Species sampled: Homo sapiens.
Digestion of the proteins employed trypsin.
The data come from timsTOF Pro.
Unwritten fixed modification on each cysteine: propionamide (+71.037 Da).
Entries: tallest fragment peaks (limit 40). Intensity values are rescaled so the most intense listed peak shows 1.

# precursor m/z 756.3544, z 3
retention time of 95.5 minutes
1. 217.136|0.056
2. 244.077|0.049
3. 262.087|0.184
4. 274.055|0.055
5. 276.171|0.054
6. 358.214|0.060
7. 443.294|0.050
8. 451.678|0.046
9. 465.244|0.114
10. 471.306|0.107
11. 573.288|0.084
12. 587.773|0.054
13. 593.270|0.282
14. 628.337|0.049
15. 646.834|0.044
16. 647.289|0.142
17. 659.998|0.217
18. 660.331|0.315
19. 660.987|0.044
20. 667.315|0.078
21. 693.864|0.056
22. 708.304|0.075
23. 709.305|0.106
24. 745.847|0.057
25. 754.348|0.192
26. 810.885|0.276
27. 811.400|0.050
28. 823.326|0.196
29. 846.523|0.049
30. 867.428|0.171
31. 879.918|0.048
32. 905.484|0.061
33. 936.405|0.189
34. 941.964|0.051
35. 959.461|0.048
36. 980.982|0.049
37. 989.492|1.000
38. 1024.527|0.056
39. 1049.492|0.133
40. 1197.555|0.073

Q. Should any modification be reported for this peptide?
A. Modifications to report: none.

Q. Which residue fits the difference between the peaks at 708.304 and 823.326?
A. The two peaks differ by 115.022; this matches aspartate (D), residue mass 115.027.

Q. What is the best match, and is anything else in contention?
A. DCPFLISSHFLLDDGMETR (prob. 0.99)

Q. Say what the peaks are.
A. [(262.087, "a2"), (276.171, "y2"), (358.214, "int. PFL"), (593.270, "y5"), (647.289, "b5"), (659.998, "y17+++"), (660.331, "y17+++ 13C"), (667.315, "y11++"), (708.304, "y6"), (745.847, "y13-NH3++"), (754.348, "y13++"), (810.885, "y14++"), (823.326, "y7"), (867.428, "y15++"), (936.405, "y8"), (980.982, "y17-NH3++"), (989.492, "y17++"), (1049.492, "y9")]